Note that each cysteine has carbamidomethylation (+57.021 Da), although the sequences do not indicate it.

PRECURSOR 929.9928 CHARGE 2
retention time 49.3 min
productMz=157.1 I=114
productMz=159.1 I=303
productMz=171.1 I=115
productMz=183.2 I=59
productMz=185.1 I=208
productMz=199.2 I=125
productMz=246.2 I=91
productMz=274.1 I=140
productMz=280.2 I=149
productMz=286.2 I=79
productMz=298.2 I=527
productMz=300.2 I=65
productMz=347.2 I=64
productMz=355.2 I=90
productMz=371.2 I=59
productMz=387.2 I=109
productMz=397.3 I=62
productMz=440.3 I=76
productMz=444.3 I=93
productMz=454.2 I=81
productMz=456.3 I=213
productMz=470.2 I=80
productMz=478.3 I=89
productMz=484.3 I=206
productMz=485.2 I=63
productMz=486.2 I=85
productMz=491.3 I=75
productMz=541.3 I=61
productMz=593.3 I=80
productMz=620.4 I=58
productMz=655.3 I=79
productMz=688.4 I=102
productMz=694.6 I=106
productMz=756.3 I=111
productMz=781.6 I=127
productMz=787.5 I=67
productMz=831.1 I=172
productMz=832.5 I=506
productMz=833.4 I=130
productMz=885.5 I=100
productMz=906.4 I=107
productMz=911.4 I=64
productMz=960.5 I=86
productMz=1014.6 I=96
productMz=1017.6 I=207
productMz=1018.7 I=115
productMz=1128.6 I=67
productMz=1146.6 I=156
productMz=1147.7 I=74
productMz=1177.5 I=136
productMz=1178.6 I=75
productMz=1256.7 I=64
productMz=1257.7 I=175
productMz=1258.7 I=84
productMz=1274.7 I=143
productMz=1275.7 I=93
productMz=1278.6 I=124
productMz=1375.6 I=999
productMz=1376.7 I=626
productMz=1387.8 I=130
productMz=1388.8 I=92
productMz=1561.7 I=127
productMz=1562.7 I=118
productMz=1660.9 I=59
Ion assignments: 347.2 is y3; 478.3 is y4; 593.3 is y5; 832.5 is y8; 960.5 is y9; 1017.6 is y10; 1146.6 is y11; 1274.7 is y12; 1387.8 is y13; 694.6 is y13++; 787.5 is y14++; 1660.9 is y15; 831.1 is y15++; 199.2 is b2; 286.2 is b3; 1128.6 is y11-H2O; 1256.7 is y12-H2O; 1257.7 is y12-NH3; 454.2 is b4-H2O; 171.1 is a2; 444.3 is a4; 159.1 is Imm-W; 833.4 is y8 M+1; 1018.7 is y10 M+1; 1147.7 is y11 M+1; 1258.7 is y12-NH3 M+1; 1275.7 is y12 M+1; 1388.8 is y13 M+1
Candidate: VVSWLQEGKPAADMSLK
Conf.: 99%
PTMs: none | Elemental formula: C83H135N21O25S | Calculated monoisotopic mass: 1857.9659 Da | Mass error: +2.8 ppm | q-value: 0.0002 | Species: Trypanosoma brucei | Measured neutral mass: 1857.971 Da

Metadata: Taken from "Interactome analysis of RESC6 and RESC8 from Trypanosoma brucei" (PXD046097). Sample origin: Trypanosoma brucei. Proteolysis was carried out with trypsin. Instrument used: Orbitrap Fusion Lumos. Fragmentation used: HCD. Low-resolution MS/MS; allow 0.5 m/z on fragment masses.